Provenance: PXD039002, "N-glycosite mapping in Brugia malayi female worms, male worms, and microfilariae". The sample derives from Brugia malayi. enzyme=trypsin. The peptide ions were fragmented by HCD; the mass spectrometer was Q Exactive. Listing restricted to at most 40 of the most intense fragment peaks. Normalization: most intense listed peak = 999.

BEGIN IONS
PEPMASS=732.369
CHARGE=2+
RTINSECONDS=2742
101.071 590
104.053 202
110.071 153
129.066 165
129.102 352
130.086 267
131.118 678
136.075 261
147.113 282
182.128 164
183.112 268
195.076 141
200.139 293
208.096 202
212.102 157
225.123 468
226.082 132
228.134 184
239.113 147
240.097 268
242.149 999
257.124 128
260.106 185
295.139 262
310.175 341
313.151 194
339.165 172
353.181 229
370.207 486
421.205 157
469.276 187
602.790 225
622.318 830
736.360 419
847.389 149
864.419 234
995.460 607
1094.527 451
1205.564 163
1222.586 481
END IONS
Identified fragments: immonium Q 101.071; immonium M 104.053; y1-H2O 129.102; y1-NH3 130.086; immonium Y 136.075; y1 147.113; internal QV-CO 200.139; internal NP 212.102; b2-NH3 225.123; internal QV 228.134; b2 242.149; internal QQ 257.124; internal MQ 260.106; internal PSQ-H2O 295.139; y2 310.175; internal PSQ 313.151; b3-NH3 353.181; b3 370.207; y3-NH3 421.205; b4 469.276; y10-H2O++ 602.790; y5 622.318; y6 736.360; y7-NH3 847.389; y7 864.419; y8 995.460; y9 1094.527; y10-NH3 1205.564; y10 1222.586
Proposed sequence: LQQVMQNPSQYK
Confidence in the match: 0.99
Formula: C63H102N18O20S; Matched intensity: 80%; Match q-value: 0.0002; Taxon: Brugia malayi; Observed mass: 1462.723 Da; Order not fixed by the main ion series: L1-Q2, P8-Q10